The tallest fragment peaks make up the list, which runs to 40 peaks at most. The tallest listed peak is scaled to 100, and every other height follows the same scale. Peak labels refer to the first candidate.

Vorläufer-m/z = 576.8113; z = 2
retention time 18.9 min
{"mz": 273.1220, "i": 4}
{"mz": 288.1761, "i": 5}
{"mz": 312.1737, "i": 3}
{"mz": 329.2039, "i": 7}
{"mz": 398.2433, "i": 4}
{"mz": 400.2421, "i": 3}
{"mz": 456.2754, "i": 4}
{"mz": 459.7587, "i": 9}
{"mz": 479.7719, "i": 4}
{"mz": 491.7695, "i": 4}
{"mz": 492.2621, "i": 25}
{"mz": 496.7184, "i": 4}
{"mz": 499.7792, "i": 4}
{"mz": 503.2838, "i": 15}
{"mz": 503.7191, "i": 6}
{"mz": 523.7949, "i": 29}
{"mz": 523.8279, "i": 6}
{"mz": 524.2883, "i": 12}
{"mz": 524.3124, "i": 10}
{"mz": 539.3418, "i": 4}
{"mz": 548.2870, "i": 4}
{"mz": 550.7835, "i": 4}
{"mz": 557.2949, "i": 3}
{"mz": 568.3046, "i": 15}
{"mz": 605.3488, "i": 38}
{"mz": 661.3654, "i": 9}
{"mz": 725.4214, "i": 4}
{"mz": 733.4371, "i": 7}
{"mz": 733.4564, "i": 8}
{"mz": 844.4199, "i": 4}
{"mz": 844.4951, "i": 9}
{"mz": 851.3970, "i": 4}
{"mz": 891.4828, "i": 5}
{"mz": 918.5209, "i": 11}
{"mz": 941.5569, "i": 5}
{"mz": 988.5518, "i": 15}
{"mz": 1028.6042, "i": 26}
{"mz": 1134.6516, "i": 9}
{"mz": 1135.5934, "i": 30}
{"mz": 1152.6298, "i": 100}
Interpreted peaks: y(4) (492.2621), y(5) (605.3488), y(6) (733.4371), y(8) (918.5209), y(8)++ (459.7587), y(9)++ (503.2838), b(5) (548.2870), b(6) (661.3654), y(3)-NH3 (312.1737), p-NH3++ (568.3046), p (1152.6298), int(SGQ) (273.1220)
Match: FSGQKIYPGR (confidence 0.99)
Modifications: none; Calculated monoisotopic mass: 1151.6087 Da; Bonds covered: 5 of 9; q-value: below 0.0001; Observed mass: 1151.608 Da

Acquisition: The analysed material came from Arabidopsis thaliana. The sample: material: seedlings; time: 10 days; extract: anti-GFP immunoprecipitation. The digest was prepared with trypsin. The instrument was timsTOF Pro, and the fragmentation method was CID.